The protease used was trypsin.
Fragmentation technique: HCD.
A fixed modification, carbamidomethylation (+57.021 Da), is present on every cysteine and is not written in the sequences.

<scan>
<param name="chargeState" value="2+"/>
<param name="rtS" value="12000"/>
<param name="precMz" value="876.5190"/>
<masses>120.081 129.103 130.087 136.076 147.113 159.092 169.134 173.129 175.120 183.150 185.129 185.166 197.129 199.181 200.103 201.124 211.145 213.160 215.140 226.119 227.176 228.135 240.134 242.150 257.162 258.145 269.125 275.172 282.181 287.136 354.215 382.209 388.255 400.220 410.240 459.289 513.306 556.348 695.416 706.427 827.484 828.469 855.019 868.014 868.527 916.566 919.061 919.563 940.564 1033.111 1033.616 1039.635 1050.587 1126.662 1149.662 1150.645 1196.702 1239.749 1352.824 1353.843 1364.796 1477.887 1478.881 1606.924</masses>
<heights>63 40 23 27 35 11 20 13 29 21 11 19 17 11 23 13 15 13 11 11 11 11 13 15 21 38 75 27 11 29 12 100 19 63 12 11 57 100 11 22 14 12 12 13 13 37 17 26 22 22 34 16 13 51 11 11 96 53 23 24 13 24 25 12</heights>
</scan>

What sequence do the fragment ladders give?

The neutral mass is 1751.023 Da for the 2+ precursor at m/z 876.5190.

In the y series, reading runs from the C-terminus and begins at water plus a proton (19.018):
y1 147.113: +128.095 = K
y2 275.172: +128.059 = Q
y3 388.255: +113.083 = L/I
y4 459.289: +71.034 = A
y5 556.348: +97.059 = P
y7 827.484: +271.136 = a gap consistent with D + R
y8 940.564: +113.080 = L/I
y9 1039.635: +99.071 = V
y10 1126.662: +87.027 = S
y11 1239.749: +113.087 = L/I
y12 1352.824: +113.075 = L/I
Step from the last y ion to MH+: 399.21 = a gap that this step does not resolve

The b series is read from the N-terminus and starts from a proton (1.007):
b2 200.103: +199.096 = a gap consistent with A + Q
b3 287.136: +87.033 = S
b4 400.220: +113.084 = L/I
b5 513.306: +113.086 = L/I
b 1196.702: +683.396 = a gap that this step does not resolve
b 1364.796: +168.094 = a gap consistent with A + P
b 1477.887: +113.091 = L/I
What remains between the final b ion and the whole peptide (MH+, less water)? 256.13 = maybe Q + Q

Result: <gap 199.096>SLLLSVL<gap 271.136>PALQK, incomplete where a mass is shown. I and L are not distinguished.

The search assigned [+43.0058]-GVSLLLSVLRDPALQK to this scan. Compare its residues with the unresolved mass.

The gap of 199.096 is [+43.0058]-GV, calculated 199.096.
The gap of 271.136 is RD, calculated 271.128.
Peptide mass: 1751.031 Da (calculated).

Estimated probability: 0.99
What each peak is:
y1-H2O	129.103
y1-NH3	130.087
y1	147.113
int(SL-CO)	173.129
int(AL)	185.129
int(VL-CO)	185.166
int(LL-CO)	199.181
b2	200.103
int(SL)	201.124
int(VL)	213.160
int(LL)	227.176
int(LQ)	242.150
y2-H2O	257.162
y2-NH3	258.145
b3-H2O	269.125
y2	275.172
int(PAL)	282.181
b3	287.136
b4-H2O	382.209
y3	388.255
b4	400.220
int(PALQ)	410.240
y4	459.289
b5	513.306
y5	556.348
b7-H2O	695.416
y7	827.484
precursor-NH3++	868.014
y8	940.564
y9	1039.635
y10	1126.662
b11	1196.702
y11	1239.749
y12	1352.824
b13	1364.796
b14	1477.887
b14 13C	1478.881